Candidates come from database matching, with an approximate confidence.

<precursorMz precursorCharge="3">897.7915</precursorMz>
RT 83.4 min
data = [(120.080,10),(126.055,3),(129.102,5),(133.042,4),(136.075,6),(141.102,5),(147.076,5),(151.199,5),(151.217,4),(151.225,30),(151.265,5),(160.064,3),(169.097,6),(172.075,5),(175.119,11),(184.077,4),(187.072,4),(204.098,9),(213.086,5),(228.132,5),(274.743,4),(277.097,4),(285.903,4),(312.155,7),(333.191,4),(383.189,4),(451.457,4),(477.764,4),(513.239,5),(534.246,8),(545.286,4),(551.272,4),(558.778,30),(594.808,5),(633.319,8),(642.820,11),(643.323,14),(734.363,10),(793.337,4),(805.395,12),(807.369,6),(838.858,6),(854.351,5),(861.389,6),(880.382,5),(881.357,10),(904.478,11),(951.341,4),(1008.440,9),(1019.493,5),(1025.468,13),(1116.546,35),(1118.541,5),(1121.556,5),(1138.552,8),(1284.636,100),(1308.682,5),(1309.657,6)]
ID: INTYNGSGAFLLGVPAPDVATVQC(cam)AR (secure, 99%)
Modifications: carbamidomethylation on C24
Chemical formula: C118H187N33O37S
Bonds covered: 13 of 25
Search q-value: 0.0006
Residues the ladder does not order: I1-N2, T3-G8, A9-F10, L12-V14, P15-A16, Q23-A25
Peak assignments:
120.080,imm(F)
133.042,imm(C(cam))
136.075,imm(Y)
141.102,internal PA-CO
169.097,internal PA
175.119,y1+
213.086,internal PD
228.132,b2+
312.155,b3-NH3+
383.189,internal APDV
534.246,y4+
558.778,y10++
633.319,y5+
642.820,y12++
643.323,y12++ isotope
734.363,y6+
805.395,y7+
807.369,b8+
904.478,y8+
1008.440,b10-NH3+
1019.493,y9+
1025.468,b10+
1116.546,y10+
1138.552,b11+
1284.636,y12+

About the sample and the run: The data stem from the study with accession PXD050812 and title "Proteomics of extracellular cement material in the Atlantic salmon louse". Taxon: Lepeophtheirus salmonis. Recorded for this sample: material: cement (egg string material); time: adult female; extract: SDS-PAGE gel band at 100 kDa. Digestion was done with trypsin. Acquired on Orbitrap Eclipse with HCD.